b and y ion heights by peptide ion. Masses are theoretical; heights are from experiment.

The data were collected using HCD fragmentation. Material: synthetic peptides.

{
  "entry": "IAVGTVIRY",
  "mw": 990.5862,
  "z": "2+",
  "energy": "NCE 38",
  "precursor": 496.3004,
  "mz_array": [182.08, 185.13, 284.20, 338.18, 451.27, 550.33, 651.38, 708.40, 807.47, 878.51],
  "intensity_array": [16, 56, 1, 6, 12, 11, 16, 100, 74, 49],
  "assignment": ["y1", "b2", "b3", "y2", "y3", "y4", "y5", "y6", "y7", "y8"]
}

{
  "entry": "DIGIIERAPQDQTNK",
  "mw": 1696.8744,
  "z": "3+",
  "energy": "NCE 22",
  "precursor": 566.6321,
  "mz_array": [229.12, 286.14, 399.22, 415.70, 512.31, 529.27, 593.79, 650.34, 706.88, 735.39],
  "intensity_array": [12, 11, 6, 1, 1, 2, 10, 54, 6, 100],
  "assignment": ["b2", "b3", "b4", "y7++", "b5", "y9++", "y10++", "y11++", "y12++", "y13++"]
}

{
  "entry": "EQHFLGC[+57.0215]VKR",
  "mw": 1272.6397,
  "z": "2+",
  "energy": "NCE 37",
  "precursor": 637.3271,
  "mz_array": [175.12, 258.11, 303.21, 395.17, 402.28, 440.25, 508.78, 542.24, 562.31, 619.33, 732.42, 879.49, 971.44, 1016.55],
  "intensity_array": [51, 4, 4, 37, 3, 2, 33, 7, 6, 66, 96, 100, 3, 29],
  "assignment": ["y1", "b2", "y2", "b3", "y3", "y7++", "y8++", "b4", "y4", "y5", "y6", "y7", "b8", "y8"]
}